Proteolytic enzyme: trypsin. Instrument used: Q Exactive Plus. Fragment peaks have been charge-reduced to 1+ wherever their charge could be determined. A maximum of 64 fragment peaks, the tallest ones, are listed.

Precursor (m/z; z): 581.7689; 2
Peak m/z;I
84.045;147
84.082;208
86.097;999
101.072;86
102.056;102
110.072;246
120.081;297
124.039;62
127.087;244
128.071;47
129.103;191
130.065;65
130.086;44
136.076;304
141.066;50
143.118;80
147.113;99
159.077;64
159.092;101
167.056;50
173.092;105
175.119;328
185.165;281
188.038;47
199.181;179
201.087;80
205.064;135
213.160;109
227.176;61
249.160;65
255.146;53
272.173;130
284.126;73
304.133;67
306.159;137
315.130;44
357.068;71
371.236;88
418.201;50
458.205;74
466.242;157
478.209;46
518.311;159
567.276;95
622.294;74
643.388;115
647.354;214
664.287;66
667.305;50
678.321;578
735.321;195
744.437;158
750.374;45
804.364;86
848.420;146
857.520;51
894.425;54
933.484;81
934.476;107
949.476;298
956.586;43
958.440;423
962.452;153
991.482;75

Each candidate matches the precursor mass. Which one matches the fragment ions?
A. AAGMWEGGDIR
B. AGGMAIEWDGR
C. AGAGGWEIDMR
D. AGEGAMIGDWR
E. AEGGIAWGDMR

E, peptide AEGGIAWGDMR. Matching the b and y ions to the spectrum gives 1 for A, 1 for B, 2 for C, 3 for D and 8 for E.

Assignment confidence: very high
Assigned peaks: 86.097 (immonium L/I); 175.119 (y1); 735.321 (y6); 962.452 (y9); 84.045 (immonium E-H2O); 306.159 (y2); 173.092 (a2); 102.056 (immonium E); 159.092 (immonium W); 201.087 (b2); 664.287 (y5); 478.209 (y4); 315.130 (b4)